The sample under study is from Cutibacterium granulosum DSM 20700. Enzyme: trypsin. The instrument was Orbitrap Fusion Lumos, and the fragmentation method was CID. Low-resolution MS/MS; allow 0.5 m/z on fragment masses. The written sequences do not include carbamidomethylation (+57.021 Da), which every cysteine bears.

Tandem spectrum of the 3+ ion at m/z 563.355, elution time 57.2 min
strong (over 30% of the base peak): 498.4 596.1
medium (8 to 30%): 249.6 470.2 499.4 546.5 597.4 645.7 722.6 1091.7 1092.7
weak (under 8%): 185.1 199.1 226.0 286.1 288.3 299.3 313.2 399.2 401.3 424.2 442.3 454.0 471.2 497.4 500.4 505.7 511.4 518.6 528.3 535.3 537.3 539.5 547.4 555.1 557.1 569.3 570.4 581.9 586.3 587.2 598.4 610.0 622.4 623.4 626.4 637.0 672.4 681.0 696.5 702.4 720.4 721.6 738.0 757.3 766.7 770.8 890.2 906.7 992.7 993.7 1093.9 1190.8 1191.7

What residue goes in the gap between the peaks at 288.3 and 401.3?
Here the gap is 113.0, a match for leucine or isoleucine (L/I) with its residue mass of 113.1.

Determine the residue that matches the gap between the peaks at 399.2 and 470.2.
The gap amounts to 71.0; the matching residue is alanine (A) at residue mass 71.0.

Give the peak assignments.
249.6  y4++
288.3  y2
299.3  y5++
399.2  b4
401.3  y3
470.2  b5
471.2  b5 isotope
498.4  y4
499.4  y4 isotope
546.5  b11++
596.1  b12++
597.4  y5
598.4  y5 isotope
610.0  y11++
626.4  a7
645.7  y12++
696.5  y6
766.7  y14++
906.7  y8
992.7  b10
993.7  b10 isotope
1091.7  b11
1092.7  b11 isotope
1190.8  b12
1191.7  b12 isotope

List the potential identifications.
GVELASPKPLVVPILR (0.99)

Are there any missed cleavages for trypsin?
No.